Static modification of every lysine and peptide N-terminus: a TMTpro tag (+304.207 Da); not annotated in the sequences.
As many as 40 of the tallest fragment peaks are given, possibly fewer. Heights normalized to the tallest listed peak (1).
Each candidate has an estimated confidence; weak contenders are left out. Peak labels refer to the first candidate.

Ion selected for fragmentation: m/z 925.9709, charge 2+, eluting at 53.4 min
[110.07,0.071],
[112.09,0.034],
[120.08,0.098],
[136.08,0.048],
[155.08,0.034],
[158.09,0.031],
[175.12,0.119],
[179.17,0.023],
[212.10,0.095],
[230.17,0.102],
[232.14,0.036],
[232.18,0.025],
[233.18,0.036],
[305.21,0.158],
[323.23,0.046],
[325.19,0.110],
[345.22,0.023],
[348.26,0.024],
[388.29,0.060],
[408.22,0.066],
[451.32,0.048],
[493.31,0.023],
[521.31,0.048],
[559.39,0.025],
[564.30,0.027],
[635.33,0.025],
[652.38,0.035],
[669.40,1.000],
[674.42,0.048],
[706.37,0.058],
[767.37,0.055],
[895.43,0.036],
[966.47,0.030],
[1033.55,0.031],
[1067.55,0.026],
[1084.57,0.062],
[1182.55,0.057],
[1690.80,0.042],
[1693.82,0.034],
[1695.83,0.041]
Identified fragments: y1 +R (175.12), y2 +G (232.14), y3 +L (345.22), y6 +PNI (669.40), y10 (1084.57), b1 +C (408.22), b2 +L (521.31), b4 +MD (767.37), b5 +Q (895.43), b6 +A (966.47), b8 +TD (1182.55), y1-NH3 (158.09), y6-NH3 (652.38), y10-NH3 (1067.55), a2 (493.31), int PN (212.10), int PNI (325.19), imm(R-NH3) (112.09), tag ion (305.21)
First choice: CLMDQATDPNILGR
Conf.: 0.99
Modifications: only the fixed ones
Chemical formula: C71[13C]7H132N20[15N]2O25S2
Monoisotopic mass: 1849.9351 Da
Mass error: -4.2 ppm
Cleavages seen: 9 of 13
Organism: Homo sapiens
Neutral mass: 1849.927 Da

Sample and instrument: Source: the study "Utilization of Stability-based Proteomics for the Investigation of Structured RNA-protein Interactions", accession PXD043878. Sample origin: Homo sapiens. Sample conditions: strain: LNCaP; material: nuclear lysate. Protein cleavage by trypsin. Note that the data were acquired on Orbitrap Exploris 480 with HCD fragmentation.